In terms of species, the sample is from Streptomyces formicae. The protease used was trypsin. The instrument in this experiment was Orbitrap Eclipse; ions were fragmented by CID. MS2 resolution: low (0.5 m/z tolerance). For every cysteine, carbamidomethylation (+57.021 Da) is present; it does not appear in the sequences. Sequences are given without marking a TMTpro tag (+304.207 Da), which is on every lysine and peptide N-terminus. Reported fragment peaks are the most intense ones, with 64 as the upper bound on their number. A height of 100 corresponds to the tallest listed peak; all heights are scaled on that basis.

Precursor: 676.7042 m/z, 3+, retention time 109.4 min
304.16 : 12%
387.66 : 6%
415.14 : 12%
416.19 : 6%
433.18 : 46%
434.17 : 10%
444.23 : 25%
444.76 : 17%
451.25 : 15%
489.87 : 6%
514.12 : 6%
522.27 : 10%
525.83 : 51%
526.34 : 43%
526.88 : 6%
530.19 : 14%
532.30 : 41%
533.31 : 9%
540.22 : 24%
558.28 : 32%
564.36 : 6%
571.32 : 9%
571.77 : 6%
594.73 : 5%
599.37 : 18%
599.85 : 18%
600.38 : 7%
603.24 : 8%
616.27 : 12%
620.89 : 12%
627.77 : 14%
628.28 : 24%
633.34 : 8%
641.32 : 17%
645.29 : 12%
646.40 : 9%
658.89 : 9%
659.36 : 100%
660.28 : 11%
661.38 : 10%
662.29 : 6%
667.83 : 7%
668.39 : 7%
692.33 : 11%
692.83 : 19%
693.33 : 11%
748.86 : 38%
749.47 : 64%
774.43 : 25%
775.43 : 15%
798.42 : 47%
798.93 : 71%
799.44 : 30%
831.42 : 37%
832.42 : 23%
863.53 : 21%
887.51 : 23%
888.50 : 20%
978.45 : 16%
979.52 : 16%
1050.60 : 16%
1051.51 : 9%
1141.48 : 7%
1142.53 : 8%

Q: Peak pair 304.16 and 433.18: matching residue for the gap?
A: The residue mass of glutamate (E) is 129.04, which matches the gap of 129.02.

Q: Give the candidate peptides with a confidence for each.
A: NEILLYFGELVEER (confidence 99%)

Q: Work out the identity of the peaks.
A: 304.16 y2, 433.18 y3, 532.30 y4, 645.29 y5, 831.42 y7, 978.45 y8, 489.87 y8²⁺, 1141.48 y9, 571.32 y9²⁺, 887.51 b5, 1050.60 b6, 525.83 b6²⁺, 599.37 b7²⁺, 692.83 b9²⁺, 748.86 b10²⁺, 798.93 b11²⁺, 415.14 y3-H2O, 530.19 b2-H2O, 633.34 a3, 627.77 y10²⁺ or b8²⁺, 774.43 y6 or b4, 434.17 y3 isotope, 533.31 y4 isotope, 832.42 y7 isotope, 1051.51 b6 isotope